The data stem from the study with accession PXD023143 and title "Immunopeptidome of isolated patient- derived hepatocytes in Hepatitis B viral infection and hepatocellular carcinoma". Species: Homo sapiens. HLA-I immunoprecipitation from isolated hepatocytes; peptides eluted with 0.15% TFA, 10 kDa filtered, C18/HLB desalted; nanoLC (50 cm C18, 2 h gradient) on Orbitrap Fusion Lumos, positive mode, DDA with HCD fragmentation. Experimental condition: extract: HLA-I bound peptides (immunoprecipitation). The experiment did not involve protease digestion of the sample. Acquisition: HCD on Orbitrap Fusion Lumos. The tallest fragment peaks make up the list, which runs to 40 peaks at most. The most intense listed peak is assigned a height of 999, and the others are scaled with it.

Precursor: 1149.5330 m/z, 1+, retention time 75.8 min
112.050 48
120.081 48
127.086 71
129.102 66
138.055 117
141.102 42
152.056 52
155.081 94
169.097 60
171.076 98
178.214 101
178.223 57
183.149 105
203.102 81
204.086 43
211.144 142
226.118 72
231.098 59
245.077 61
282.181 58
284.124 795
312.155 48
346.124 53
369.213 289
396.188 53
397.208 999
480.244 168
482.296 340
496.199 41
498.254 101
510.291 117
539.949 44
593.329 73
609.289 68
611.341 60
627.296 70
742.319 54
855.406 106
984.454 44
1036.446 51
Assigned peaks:
y9 1036.446
b2 211.144
b3 282.181
b4 397.208
b5 510.291
b6 611.341
b8 855.406
b9 984.454
b6-H2O 593.329
a2 183.149
a4 369.213
a5 482.296
internal PAD 284.124
internal TED 346.124
internal PADIT 498.254
internal PADITE 627.296
Imm-F 120.081
Sequences that fit:
  LPADITEDEF - firm
Modified residues: none
Monoisotopic mass: 1148.5237 Da
Precursor mass error: +1.7 ppm
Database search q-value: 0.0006
Taxon: Homo sapiens
Observed mass: 1148.526 Da
Order not shown by the fragments: E7-D8